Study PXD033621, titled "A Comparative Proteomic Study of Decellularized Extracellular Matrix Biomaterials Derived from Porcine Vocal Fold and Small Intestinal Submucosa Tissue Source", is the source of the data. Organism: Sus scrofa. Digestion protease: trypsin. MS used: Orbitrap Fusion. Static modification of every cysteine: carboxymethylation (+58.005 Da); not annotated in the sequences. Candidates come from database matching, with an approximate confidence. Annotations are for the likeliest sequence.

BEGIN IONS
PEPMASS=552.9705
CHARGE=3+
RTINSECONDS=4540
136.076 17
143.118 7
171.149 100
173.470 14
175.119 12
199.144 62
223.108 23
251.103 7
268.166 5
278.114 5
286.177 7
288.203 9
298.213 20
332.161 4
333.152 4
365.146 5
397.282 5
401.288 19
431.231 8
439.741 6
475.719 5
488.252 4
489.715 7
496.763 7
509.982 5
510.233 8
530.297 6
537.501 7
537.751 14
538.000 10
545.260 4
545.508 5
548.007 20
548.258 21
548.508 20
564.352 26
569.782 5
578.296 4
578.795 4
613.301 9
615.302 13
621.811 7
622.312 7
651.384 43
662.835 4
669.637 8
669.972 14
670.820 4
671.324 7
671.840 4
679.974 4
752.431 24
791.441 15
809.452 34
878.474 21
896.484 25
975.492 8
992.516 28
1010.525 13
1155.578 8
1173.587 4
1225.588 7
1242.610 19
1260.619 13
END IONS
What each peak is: 175.12: y1, 288.20: y2, 401.29: y3, 564.35: y4, 651.38: y5, 752.43: y6, 809.45: y7, 896.48: y8, 1010.53: y9, 1173.59: y10, 1260.62: y11, 199.14: b2, 298.21: b3, 397.28: b4, 791.44: y7-H2O, 878.47: y8-H2O, 439.74: y8-H2O 2+, 992.52: y9-H2O, 496.76: y9-H2O 2+, 1155.58: y10-H2O, 578.30: y10-H2O 2+, 1242.61: y11-H2O, 621.81: y11-H2O 2+, 671.84: y12-NH3 2+, 171.15: a2, 223.11: internal SY-CO, 251.10: internal SY, 268.17: internal VVS-H2O, 278.11: internal YN, 286.18: internal VVS, 365.15: internal SYN, 136.08: imm(Y), 578.80: y10-H2O 2+ isotope, 622.31: y11-H2O 2+ isotope
Leading candidate: VVVVSYNSGTSYLIR (confidence 0.99)
Modified residues: none | Elemental formula: C75H121N19O23 | Explained intensity: 70% | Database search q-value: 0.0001 | Neutral mass: 1655.890 Da